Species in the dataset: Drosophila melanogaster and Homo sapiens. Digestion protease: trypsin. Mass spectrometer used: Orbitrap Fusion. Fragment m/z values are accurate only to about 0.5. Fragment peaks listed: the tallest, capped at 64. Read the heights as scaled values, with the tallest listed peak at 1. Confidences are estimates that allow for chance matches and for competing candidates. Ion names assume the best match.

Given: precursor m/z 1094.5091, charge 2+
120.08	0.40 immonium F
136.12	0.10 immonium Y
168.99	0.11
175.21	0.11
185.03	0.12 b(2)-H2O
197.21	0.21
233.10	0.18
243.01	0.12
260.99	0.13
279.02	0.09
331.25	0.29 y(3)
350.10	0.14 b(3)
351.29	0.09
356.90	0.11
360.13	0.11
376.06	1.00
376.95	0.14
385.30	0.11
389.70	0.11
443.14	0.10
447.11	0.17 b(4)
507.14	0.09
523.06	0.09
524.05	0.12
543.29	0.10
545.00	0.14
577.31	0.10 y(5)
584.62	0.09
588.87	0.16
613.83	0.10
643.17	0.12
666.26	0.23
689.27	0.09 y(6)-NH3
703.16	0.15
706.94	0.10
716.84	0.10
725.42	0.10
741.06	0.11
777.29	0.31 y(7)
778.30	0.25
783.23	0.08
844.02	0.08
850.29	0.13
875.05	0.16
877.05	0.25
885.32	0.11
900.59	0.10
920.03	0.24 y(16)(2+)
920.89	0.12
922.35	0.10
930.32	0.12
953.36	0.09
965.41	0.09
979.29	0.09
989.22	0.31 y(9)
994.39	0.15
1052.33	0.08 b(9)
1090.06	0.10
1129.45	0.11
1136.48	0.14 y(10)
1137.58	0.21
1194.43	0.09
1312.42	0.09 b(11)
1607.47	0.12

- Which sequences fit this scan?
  {"SDFPYDPVMFLVAEMDGVR": 0.99}

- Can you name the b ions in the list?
  b3, b4, b9 and b11.

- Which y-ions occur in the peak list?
  y3, y5, y7, y9, y10 and y16.

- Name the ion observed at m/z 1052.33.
  m/z 1052.33 represents b(9), namely the first 9 residues (SDFPYDPVM), charge 1+.

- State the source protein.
  Vacuolar protein sorting-associated protein 16 homolog (Vps16A, Q9VHG1, Drosophila melanogaster), residues 302 to 320; the same sequence is also encoded elsewhere (other genes: 1).